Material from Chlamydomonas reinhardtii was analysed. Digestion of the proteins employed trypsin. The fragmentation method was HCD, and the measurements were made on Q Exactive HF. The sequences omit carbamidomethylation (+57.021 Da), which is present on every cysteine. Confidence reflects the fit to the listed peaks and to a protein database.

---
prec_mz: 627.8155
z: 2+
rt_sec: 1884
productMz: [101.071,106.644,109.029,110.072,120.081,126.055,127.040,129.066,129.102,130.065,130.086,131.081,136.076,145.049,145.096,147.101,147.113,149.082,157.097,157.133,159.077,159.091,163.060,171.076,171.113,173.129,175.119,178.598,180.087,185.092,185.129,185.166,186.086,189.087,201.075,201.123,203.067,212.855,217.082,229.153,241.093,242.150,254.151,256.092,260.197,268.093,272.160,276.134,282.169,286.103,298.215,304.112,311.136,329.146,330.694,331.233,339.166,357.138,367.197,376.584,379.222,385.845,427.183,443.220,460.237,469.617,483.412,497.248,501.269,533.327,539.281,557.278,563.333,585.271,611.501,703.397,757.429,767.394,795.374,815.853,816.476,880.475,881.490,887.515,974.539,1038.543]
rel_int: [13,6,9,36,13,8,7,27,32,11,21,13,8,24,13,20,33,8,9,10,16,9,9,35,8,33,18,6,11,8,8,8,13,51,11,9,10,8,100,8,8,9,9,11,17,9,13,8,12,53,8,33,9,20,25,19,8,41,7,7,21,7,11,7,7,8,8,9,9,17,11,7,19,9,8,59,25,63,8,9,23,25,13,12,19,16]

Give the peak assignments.
147.11 y1 +K, 260.20 y2 +L, 331.23 y3 +A, 533.33 y5 +TT, 767.39 y7 +SM(ox), 880.48 y8 +L, 1038.54 y10 +SA, 217.08 b2 +TD, 304.11 b3 +S, 129.10 y1-H2O, 130.09 y1-NH3, 703.40 y7-CH4SO, 816.48 y8-CH4SO, 887.52 y9-CH4SO, 286.10 b3-H2O, 357.14 b4-H2O, 189.09 a2, 254.15 int. SAL-H2O, 272.16 int. SAL

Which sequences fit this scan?
TDSALSM(ox)TTALK
Assignment confidence: almost certain, 99%

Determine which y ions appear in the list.
y1, y2, y3, y5, y7, y8 and y10.

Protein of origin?
Outer dynein arm protein 1 (ODA1, A8JF70), residues 396 to 407.

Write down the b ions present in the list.
b2 and b3.